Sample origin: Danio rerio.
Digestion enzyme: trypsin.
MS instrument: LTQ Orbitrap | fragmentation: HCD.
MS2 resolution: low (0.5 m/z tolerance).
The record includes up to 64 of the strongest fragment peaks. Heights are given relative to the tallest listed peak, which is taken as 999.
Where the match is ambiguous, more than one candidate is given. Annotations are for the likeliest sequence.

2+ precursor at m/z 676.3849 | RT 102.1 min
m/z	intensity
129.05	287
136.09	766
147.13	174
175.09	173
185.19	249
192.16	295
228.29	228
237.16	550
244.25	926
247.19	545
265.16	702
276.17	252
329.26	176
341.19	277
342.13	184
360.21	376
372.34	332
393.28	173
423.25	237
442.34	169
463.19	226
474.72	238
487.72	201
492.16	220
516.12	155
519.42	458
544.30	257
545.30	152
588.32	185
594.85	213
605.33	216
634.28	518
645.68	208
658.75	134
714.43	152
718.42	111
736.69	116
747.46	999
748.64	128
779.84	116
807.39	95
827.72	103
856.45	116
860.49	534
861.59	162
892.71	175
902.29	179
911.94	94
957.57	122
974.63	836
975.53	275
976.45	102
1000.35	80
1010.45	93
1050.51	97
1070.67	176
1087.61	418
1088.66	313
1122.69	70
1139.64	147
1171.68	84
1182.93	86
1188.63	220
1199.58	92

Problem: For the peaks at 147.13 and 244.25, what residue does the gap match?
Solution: Here the gap is 97.12, a match for proline (P) with its residue mass of 97.05.

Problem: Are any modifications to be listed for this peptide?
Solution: Negative.

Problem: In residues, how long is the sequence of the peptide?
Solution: Peptide length = 11 residues.

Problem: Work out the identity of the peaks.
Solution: 147.13 y1 +K, 244.25 y2 +P, 372.34 y3 +K, 519.42 y4 +F, 634.28 y5 +D, 747.46 y6 +L, 860.49 y7 +L, 974.63 y8 +N, 1087.61 y9 +L, 265.16 b2 +YT, 492.16 b4 +LN, 605.33 b5 +L, 718.42 b6 +L, 129.05 y1-H2O, 957.57 y8-NH3, 1070.67 y9-NH3, 1171.68 y10-NH3, 247.19 b2-H2O, 360.21 b3-H2O, 588.32 b5-NH3, 237.16 a2, 1188.63 b10-NH3 or y10, 748.64 y6 isotope, 861.59 y7 isotope, 975.53 y8 isotope, 1088.66 y9 isotope

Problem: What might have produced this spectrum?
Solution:
1. YTLNLLDFKPK (0.99)

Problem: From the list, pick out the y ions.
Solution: y1, y2, y3, y4, y5, y6, y7, y8 and y9.

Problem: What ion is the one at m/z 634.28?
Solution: Peak m/z 634.28 -> y5: the last 5 residues (DFKPK), charge 1+.